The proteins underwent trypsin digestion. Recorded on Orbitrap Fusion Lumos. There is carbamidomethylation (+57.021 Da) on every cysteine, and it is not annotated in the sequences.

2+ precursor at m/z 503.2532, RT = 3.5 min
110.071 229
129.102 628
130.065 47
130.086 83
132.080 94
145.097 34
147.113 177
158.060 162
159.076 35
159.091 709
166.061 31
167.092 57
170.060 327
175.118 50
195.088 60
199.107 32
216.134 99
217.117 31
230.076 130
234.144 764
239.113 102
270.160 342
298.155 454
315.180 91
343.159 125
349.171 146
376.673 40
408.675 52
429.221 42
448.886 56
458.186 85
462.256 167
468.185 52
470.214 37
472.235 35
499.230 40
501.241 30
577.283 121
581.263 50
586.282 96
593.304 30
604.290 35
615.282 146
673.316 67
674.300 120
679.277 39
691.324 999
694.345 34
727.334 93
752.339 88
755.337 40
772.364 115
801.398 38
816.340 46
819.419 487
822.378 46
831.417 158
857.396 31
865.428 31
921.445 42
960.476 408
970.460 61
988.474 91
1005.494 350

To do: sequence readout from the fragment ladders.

Precursor record: m/z 503.2532 | charge 2+ | neutral mass 1004.492 Da.

Reading from the C-terminal end, the y series starts at water plus a proton (19.018):
y1 147.113: +128.095 = K
y2 234.144: +87.031 = S
y3 349.171: +115.027 = D
y4 462.256: +113.085 = L/I
y5 577.283: +115.027 = D
y6 691.324: +114.041 = N
y7 819.419: +128.095 = K
Whole peptide (MH+) minus the last y ion: 186.08 = W

b ions, from the N-terminus, starting at a proton (1.007):
b2 315.180: +314.173 = a gap that fits K + W (order open)
b3 429.221: +114.041 = N
b(n) 772.364: +343.143 = residues not identified by this step
Last b ion to whole peptide (MH+, less water): 215.12 = a gap that fits K + S (order open)

The matching sequence is WKNDLDSK, which has a calculated mass of 1004.493 Da. The mass differences alone cannot distinguish L from I.

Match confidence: 99%
Peak annotations: y1 = 147.113 | y2 = 234.144 | y3 = 349.171 | y4 = 462.256 | y5 = 577.283 | y6 = 691.324 | y7 = 819.419 | b2 = 315.180 | b3 = 429.221 | b6 = 772.364 | y1-H2O = 129.102 | y1-NH3 = 130.086 | y2-H2O = 216.134 | y2-NH3 = 217.117 | y6-H2O = 673.316 | y6-NH3 = 674.300 | b2-NH3 = 298.155 | b6-NH3 = 755.337 | parent = 1005.494 | internal ND = 230.076 | internal NDL = 343.159 | internal NDLD = 458.186 | W immonium = 159.091